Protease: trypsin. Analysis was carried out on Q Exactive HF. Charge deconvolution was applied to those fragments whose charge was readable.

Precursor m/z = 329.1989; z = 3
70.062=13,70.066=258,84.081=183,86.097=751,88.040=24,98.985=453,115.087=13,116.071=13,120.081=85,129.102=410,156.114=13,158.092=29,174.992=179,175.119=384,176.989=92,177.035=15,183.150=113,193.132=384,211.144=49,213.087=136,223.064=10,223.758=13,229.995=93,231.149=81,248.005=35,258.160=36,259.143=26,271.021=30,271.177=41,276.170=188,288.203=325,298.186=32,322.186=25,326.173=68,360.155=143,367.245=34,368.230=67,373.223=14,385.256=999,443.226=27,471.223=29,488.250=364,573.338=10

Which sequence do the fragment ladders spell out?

For the precursor at m/z 329.1989 in charge state 3+, the neutral mass is 984.575 Da.

y fragments, read from the C-terminus, starting with one water and one proton (19.018):
y1 175.119: +156.101 = R
y2 288.203: +113.084 = L/I
y3 385.256: +97.053 = P
Gap from the last y ion to MH+: 600.33 = a stretch of undetermined residues

b ladder, read from the N-terminal end, beginning with a proton (1.007):
b2 276.170: +275.163 = a mass that would fit F + K
b3 373.223: +97.053 = P
b4 488.250: +115.027 = D

Given the precursor mass, the b ion at 488.250 and the y ion at 385.256 break bonds that are 113.08 apart: L/I

Reading, N- to C-terminus: {275.163}PDLPLR (unresolved stretches are given as masses). Each L may be isoleucine.

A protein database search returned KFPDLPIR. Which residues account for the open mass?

275.163 Da is KF, whose residues add up to 275.163.
Its calculated mass is 984.576 Da, and the precursor gives 984.575.

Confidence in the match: very high, 99%
Marked peaks:
175.119 y(1)
288.203 y(2)
385.256 y(3)
193.132 y(3) 2+
276.170 b(2)
373.223 b(3)
488.250 b(4)
158.092 y(1)-NH3
271.177 y(2)-NH3
367.245 y(3)-H2O
368.230 y(3)-NH3
258.160 b(2)-H2O
259.143 b(2)-NH3
471.223 b(4)-NH3
183.150 int LP-CO
211.144 int LP
213.087 int PD
326.173 int PDL
360.155 int FPD
70.066 imm. P
84.081 imm. K-NH3
86.097 imm. L/I
88.040 imm. D
120.081 imm. F